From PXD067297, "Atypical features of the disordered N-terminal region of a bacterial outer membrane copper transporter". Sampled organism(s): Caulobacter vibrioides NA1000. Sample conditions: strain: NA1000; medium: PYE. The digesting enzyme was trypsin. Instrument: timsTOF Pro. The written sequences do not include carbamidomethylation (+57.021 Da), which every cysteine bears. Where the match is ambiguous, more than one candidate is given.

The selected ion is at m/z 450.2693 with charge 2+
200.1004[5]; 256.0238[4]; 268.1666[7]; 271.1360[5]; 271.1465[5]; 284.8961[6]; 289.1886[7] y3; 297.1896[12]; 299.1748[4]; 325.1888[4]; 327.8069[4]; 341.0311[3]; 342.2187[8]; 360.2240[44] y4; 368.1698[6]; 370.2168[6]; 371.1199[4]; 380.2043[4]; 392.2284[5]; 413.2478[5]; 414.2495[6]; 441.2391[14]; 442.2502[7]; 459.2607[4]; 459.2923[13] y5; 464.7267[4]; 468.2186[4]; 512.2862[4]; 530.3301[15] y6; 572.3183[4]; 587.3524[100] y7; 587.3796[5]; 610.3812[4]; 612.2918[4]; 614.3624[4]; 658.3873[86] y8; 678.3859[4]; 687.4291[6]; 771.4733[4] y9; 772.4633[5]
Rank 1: AGLAGAVAAAK (high)
PTMs: none | Error: +0.5 ppm | Intensity explained: 60%